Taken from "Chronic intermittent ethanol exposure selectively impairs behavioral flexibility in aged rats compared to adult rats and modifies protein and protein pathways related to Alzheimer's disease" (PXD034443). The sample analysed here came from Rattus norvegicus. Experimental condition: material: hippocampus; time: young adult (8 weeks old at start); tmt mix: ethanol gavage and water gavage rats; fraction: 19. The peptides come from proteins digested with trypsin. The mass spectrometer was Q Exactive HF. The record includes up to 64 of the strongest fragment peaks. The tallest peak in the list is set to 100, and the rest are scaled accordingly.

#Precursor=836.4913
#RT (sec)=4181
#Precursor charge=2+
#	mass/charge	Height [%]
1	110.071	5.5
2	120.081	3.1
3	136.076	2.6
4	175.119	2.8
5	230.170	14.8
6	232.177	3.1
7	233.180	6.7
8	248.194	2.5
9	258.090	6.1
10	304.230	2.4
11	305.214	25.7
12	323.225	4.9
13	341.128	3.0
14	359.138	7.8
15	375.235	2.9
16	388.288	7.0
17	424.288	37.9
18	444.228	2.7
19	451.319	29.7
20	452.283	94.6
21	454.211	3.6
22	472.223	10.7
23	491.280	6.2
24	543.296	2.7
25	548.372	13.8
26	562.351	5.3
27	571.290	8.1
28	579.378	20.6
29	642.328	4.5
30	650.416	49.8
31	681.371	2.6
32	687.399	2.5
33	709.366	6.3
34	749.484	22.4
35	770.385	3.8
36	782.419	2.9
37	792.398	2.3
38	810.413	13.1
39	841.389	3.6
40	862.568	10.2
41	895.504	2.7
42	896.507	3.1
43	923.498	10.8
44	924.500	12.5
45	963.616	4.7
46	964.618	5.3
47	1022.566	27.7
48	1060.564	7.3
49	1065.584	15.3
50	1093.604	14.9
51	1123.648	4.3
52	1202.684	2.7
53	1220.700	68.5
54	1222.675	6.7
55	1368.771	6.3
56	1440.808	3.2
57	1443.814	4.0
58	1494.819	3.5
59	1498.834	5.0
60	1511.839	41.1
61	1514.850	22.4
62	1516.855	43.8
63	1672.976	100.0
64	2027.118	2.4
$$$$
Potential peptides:
1) (+304.21)-FPC(+57.02)TLVAQK(+304.21) (confidence 0.99)
Modified residues: a TMTpro tag on the N-terminus, carbamidomethylation on C3 and a TMTpro tag on K9
Formula: C64[13C]14H128N14[15N]4O19S
Calculated monoisotopic mass: 1670.9675 Da
Precursor mass error: +0.3 ppm
Matched intensity: 59%
Bond coverage: 8 of 8
Source protein: Inosine triphosphate pyrophosphatase (Itpa, D3ZW55)
Species: Rattus norvegicus
Residues the ladder does not order: none
Identified fragments:
452.283,b1
1220.700,y8
650.416,y3
424.288,a1
451.319,y1
1022.566,b6
305.214,cleaved tag
749.484,y4
579.378,y2
1093.604,b7
810.413,b4
924.500,b5 iso1
923.498,b5
472.223,int PC(+57.02)TL
862.568,y5
571.290,int PC(+57.02)TLV
359.138,int PC(+57.02)T
709.366,b3
258.090,int PC(+57.02)
964.618,y6 iso1
562.351,y2-NH3
963.616,y6
642.328,int PC(+57.02)TLVA
1123.648,y7
120.081,F immonium
341.128,int PC(+57.02)T-H2O
782.419,a4
1202.684,y8-H2O
895.504,a5
681.371,a3
792.398,b4-H2O